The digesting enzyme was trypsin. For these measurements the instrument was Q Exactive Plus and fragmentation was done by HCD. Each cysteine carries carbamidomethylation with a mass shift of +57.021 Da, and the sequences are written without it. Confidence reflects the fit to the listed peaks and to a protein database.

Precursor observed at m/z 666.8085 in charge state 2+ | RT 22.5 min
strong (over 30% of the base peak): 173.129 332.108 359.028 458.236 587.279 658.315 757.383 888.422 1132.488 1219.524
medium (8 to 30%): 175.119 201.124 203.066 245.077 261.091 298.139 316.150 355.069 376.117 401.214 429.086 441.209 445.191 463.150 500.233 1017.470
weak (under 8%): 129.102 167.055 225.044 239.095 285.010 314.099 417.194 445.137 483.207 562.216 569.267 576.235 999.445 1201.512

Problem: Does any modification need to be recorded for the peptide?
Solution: No, none.

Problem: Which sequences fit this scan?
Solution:
1) ISDEMVAEGPER 0.99

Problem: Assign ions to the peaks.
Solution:
a2: 173.129
y1: 175.119
b2: 201.124
int SD: 203.066
int DE: 245.077
int EM: 261.091
b3-H2O: 298.139
int SDE-H2O: 314.099
b3: 316.150
int SDE: 332.108
int DEM: 376.117
y3: 401.214
y4-NH3: 441.209
b4: 445.191
y4: 458.236
int SDEM: 463.150
y9-H2O++: 500.233
y5-H2O: 569.267
b5: 576.235
y5: 587.279
y6: 658.315
y7: 757.383
y8: 888.422
y9: 1017.470
y10: 1132.488
y11-H2O: 1201.512
y11: 1219.524

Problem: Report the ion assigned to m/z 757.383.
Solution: Peak at m/z 757.383, assigned y7: the last 7 residues (VAEGPER), charge 1+.

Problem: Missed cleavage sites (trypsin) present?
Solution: Zero missed sites.

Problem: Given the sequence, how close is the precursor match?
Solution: Since the calculated m/z is 666.8086, the error works out to -0.2 ppm.

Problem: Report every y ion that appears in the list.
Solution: y1, y3, y4, y5, y6, y7, y8, y9, y10 and y11.